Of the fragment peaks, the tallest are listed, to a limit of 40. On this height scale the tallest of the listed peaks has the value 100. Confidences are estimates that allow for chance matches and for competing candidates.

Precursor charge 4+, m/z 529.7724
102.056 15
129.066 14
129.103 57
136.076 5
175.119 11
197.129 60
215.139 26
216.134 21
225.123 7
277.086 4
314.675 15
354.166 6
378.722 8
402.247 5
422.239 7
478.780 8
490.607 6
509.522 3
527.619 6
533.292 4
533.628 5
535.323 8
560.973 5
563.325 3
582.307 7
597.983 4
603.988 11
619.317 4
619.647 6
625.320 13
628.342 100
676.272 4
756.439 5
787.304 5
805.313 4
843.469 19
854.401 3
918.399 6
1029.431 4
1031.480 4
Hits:
* EIEM(+15.99)QREDLLSKPENIR (prob. 99%)
PTMs: oxidation on M4
Chemical formula: C88H150N26O32S
Explained intensity: 60%
Order taken from the database: E1-I2, R6-D8, P13-E14, N15-I16
Identified fragments: 102.056 a1 | 175.119 y1 | 215.139 a2 | 216.134 SK internal | 225.123 b2-H2O | 277.086 EM(+15.99) internal | 314.675 y5^2 | 354.166 b3-H2O | 378.722 y6^2 | 402.247 y3 | 422.239 y7^2 | 478.780 y8^2 | 490.607 y12^3 | 533.292 y13^3 | 533.628 y13^3 13C | 535.323 y9^2 | 582.307 y14^3 | 625.320 y15^3 | 628.342 y5 | 756.439 y6 | 843.469 y7 | 1029.431 b8-H2O

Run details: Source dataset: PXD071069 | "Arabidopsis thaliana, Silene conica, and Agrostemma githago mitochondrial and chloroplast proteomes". The study asks how loss of mitochondrial tRNA and ribosomal protein genes has reshaped the mitochondrial translation machinery, by comparing proteomes of purified mitochondria, purified chloroplasts and total leaf tissue across flowering plants with different mitochondrial gene content. Two biological replicates were taken per species and sample type. This subset holds the Arabidopsis thaliana purified chloroplast replicates. Experimental condition: organism: Arabidopsis thaliana; strain: Col-0; material: purified chloroplasts from rosette leaves; time: about 9 weeks after sowing; medium: potting mix, short day (10 h light); extract: PreOmics iST lysis, S-trap tryptic digest. Proteolysis: trypsin. MS instrument: Q Exactive HF | fragmentation: HCD.